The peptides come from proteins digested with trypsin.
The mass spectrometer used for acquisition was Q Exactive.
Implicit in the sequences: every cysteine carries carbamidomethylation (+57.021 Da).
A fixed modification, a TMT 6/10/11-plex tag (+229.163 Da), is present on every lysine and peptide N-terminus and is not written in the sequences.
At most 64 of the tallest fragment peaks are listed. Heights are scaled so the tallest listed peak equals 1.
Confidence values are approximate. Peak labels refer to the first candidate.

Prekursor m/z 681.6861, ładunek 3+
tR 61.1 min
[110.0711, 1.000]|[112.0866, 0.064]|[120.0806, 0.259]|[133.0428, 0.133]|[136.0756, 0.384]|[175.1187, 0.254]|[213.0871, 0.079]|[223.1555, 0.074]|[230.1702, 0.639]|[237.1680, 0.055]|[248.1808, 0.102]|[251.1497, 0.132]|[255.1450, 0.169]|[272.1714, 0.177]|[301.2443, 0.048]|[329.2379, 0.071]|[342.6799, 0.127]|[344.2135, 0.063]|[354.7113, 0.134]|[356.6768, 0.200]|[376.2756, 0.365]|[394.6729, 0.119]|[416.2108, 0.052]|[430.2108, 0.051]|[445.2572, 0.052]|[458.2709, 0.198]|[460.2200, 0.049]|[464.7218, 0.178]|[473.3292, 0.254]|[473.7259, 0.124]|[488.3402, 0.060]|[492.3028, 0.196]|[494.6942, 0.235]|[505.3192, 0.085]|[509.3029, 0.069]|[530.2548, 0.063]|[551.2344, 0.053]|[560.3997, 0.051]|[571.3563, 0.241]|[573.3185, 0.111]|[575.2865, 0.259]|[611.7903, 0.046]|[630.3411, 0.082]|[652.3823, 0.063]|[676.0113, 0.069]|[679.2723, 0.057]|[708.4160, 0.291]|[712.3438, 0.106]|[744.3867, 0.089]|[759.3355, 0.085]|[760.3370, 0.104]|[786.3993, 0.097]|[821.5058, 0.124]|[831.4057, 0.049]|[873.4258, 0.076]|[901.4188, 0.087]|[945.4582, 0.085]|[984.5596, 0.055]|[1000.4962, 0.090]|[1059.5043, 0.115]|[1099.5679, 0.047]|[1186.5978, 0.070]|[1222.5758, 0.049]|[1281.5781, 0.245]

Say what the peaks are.
175.1187 y1 +R, 272.1714 y2 +P, 458.2709 y4 +SV, 571.3563 y5 +L, 708.4160 y6 +H, 354.7113 y6++, 821.5058 y7 +L, 984.5596 y8 +Y, 344.2135 b1 +N, 445.2572 b2 +T, 573.3185 b3 +Q, 630.3411 b4 +G, 744.3867 b5 +N, 831.4057 b6 +S, 945.4582 b7 +N, 1059.5043 b8 +N, 1222.5758 b9 +Y, 255.1450 y2-NH3, 676.0113 p-NH3+++, 223.1555 int. LH-CO, 251.1497 int. LH, 110.0711 imm H, 112.0866 imm R-NH3, 136.0756 imm Y, 230.1702 intact tag

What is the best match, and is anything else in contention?
#1 NTQGNSNNYLHLSVPR (0.90)

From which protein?
Complement C3 (C3, Q2UVX4), residues 445 to 460.

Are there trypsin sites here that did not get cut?
No site was missed.

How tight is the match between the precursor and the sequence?
By calculation the m/z is 681.6905, which means an error of -6.4 ppm.